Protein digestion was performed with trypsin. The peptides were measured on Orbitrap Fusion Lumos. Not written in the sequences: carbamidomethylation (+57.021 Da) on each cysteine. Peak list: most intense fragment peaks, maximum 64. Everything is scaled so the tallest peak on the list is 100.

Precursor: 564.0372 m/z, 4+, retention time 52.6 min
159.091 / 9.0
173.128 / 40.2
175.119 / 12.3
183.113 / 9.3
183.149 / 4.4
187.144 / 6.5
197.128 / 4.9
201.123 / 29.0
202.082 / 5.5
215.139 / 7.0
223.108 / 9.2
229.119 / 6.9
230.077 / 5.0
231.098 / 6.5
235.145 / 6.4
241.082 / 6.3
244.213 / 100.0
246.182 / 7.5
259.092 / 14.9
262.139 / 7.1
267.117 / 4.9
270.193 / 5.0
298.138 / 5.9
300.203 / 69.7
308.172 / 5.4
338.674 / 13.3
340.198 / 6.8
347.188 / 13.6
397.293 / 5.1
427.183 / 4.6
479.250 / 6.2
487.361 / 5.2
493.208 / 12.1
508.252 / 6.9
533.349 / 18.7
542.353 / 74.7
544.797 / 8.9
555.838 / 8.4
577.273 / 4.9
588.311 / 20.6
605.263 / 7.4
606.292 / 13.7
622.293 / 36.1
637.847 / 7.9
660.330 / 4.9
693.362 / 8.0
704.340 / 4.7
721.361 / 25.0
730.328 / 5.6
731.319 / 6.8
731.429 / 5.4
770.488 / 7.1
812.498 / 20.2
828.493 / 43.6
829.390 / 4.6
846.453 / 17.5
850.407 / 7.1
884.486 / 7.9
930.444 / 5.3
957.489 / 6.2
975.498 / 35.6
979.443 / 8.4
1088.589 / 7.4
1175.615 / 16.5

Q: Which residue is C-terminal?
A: That is lysine (K).

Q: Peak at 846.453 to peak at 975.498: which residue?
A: The step is 129.045; glutamate (E) has residue mass 129.043 and matches it.

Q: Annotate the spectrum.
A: y2 (246.182), y4 (487.361), y6 (731.429), y7 (846.453), y8 (975.498), y9 (1088.589), y9(2+) (544.797), y10 (1175.615), y10(2+) (588.311), y11(2+) (637.847), b3 (308.172), b5 (508.252), b6 (622.293), b7 (721.361), b8 (850.407), b9 (979.443), b13(2+) (704.340), y8-18 (957.489), y8-18(2+) (479.250), y12-18(2+) (693.362), b6-17 (605.263)

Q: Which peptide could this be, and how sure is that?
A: LGHAENVEEVSIEDEDKIVK (0.99)

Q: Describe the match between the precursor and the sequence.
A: m/z calculated: 564.0366. Resulting error: +1.1 ppm.